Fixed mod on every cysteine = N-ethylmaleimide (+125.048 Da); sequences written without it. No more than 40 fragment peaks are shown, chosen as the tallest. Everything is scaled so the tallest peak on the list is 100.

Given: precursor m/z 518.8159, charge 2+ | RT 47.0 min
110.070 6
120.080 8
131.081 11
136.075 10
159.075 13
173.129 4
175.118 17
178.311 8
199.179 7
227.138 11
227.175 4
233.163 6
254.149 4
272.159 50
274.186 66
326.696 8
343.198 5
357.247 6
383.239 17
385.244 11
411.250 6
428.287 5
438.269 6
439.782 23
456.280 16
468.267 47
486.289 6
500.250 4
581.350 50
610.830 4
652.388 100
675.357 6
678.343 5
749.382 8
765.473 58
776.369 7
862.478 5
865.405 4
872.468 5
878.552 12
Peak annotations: y1 (175.118) | y2 (274.186) | y3 (411.250) | y4 (468.267) | y5 (581.350) | y6 (652.388) | y6(2+) (326.696) | y7 (765.473) | y7(2+) (383.239) | y8 (878.552) | y8(2+) (439.782) | b2 (159.075) | b3 (272.159) | b4 (385.244) | b5 (456.280) | b3-H2O (254.149) | b5-H2O (438.269) | a2 (131.081) | a4 (357.247) | a5 (428.287) | int(LL-CO) (199.179) | int(LL) (227.175) | H immonium (110.070)
Sequences that fit:
1) SALLAIGHVR, 0.99
Modified residues: none; Chemical formula: C46H81N15O12; Calculated mass: 1035.6189 Da; Explained intensity: 84%; Backbone bonds with an ion: 8 of 9; Measured neutral mass: 1035.617 Da; Order not fixed by the main ion series: S1-A2

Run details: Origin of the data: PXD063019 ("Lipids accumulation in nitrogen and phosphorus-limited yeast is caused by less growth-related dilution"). Organisms in this study: Yarrowia lipolytica and Rhodotorula toruloides. Sample details: strain: IFO0880; material: cells; method: label-free data-dependent acquisition, Orbitrap Fusion Lumos. Enzymatic digestion was performed using trypsin. How were the ions fragmented? By HCD.